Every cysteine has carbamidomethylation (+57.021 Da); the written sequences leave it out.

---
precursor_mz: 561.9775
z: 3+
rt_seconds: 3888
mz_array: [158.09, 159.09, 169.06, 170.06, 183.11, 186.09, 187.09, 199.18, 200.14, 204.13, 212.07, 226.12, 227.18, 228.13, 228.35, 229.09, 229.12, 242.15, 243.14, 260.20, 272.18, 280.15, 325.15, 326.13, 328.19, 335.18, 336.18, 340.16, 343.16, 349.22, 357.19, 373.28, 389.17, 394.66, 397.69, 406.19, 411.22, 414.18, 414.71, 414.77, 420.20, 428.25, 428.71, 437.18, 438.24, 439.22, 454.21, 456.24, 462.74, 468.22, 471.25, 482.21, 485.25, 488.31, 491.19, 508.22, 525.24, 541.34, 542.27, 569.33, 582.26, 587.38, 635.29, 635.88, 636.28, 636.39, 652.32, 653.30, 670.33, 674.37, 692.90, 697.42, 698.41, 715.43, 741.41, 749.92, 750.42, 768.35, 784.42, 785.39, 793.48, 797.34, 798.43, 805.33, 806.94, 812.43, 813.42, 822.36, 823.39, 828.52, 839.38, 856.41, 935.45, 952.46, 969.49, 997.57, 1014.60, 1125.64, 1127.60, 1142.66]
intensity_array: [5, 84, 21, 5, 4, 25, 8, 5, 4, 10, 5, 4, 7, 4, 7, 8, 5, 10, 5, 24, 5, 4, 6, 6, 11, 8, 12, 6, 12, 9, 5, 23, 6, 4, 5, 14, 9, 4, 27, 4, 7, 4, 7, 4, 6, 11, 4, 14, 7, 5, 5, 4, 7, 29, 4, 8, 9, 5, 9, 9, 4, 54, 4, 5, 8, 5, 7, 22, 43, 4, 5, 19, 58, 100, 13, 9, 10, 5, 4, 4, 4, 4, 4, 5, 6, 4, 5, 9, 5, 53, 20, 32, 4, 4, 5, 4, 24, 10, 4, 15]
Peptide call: ANNNKQWLQVDLLK (near certain, 99%)
Modifications: none
Formula: C75H122N22O22
Error: +0.2 ppm
Explained intensity: 74%
Bonds covered: 12 of 13
Protein match: Coagulation factor V (F5, O88783)
Protein positions: 2075-2088
Observed mass: 1682.911 Da
Residues the ladder does not order: L13-K14
Peak annotations: 158.09 [a2+], 159.09 [immonium W], 169.06 [b2-NH3+], 186.09 [b2+], 187.09 [b2+ iso1], 199.18 [int. LL-CO], 227.18 [int. LL], 228.13 [int. QV], 229.09 [int. NN], 229.12 [int. DL], 242.15 [int. LQ], 243.14 [int. NK], 260.20 [y2+], 328.19 [int. VDL], 343.16 [int. QVD], 349.22 [y6-H2O++], 357.19 [int. NNK], 373.28 [y3+], 414.18 [b4+], 414.77 [y7++], 420.20 [b7-NH3++], 428.71 [b7++], 456.24 [int. LQVD], 485.25 [b8++], 488.31 [y4+], 525.24 [b5-NH3+], 542.27 [b5+], 587.38 [y5+], 635.88 [y10++], 652.32 [b6-H2O+], 653.30 [b6-NH3+], 670.33 [b6+], 692.90 [y11++], 697.42 [y6-H2O+], 698.41 [y6-NH3+], 715.43 [y6+], 741.41 [y12-NH3++], 749.92 [y12++], 750.42 [y12++ iso1], 798.43 [y13-NH3++], 806.94 [y13++], 828.52 [y7+], 839.38 [b7-NH3+], 856.41 [b7+], 952.46 [b8-NH3+], 969.49 [b8+], 997.57 [y8-NH3+], 1014.60 [y8+], 1125.64 [y9-NH3+], 1142.66 [y9+]

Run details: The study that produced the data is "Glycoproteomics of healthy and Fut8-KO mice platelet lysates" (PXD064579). Derived from Mus musculus. Experimental condition: material: platelet lysate; extract: HILIC glycopeptide enrichment of tryptic peptides. The protease here was trypsin. Instrument = Orbitrap Exploris 480; fragmentation = HCD.